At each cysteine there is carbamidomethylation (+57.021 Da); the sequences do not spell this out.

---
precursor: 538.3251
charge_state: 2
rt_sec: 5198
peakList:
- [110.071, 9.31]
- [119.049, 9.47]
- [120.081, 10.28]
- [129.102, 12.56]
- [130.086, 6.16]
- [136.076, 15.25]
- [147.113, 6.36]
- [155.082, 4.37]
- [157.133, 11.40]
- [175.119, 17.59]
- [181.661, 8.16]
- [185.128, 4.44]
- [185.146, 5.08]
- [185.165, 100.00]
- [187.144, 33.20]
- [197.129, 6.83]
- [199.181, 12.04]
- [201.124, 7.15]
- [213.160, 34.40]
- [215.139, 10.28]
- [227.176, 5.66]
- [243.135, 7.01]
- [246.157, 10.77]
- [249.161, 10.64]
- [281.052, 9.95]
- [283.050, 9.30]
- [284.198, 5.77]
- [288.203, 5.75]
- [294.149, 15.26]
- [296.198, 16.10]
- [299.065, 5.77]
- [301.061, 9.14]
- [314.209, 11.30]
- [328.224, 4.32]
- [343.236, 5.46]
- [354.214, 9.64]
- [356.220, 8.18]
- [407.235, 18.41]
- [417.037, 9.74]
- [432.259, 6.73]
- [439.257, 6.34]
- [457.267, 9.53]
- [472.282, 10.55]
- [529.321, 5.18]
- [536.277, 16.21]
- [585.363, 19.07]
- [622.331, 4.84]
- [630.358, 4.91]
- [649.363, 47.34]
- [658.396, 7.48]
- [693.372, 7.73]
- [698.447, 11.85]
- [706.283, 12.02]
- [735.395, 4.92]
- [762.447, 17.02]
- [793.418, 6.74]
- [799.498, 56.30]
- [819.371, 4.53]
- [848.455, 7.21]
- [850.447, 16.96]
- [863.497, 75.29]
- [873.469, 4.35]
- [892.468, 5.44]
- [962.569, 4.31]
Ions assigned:
129.10,y1-H2O
130.09,y1-NH3
147.11,y1
185.17,a2
187.14,TI-CO internal
197.13,TI-H2O internal
199.18,II-CO internal
201.12,VT internal
213.16,b2
215.14,TI internal
227.18,II internal
243.14,IE internal
294.15,y2
296.20,b3-H2O
314.21,b3
328.22,TII internal
343.24,y3-CH4SO
356.22,IIE internal
407.24,y3
457.27,TIIE internal
472.28,y4-CH4SO
529.32,parent-H2O^2
536.28,y4
585.36,y5-CH4SO
649.36,y5
698.45,y6-CH4SO
762.45,y6
799.50,y7-CH4SO
863.50,y7
962.57,y8
Possible peptides:
#1 LVTIIELM(ox)K - 0.99
Modifications: oxidation on M8
Molecular formula: C49H90N10O14S
Monoisotopic mass: 1074.6359 Da
Precursor mass error: -0.2 ppm
Cleavages seen: 8 of 8
From protein: 4-hydroxyphenylalkanoate adenylyltransferase (fadD29, P95141)

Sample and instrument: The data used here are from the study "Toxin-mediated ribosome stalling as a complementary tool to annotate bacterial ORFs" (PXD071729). organism=Mycobacterium tuberculosis H37Rv. Cleaved with trypsin. Source instrument: Orbitrap Eclipse.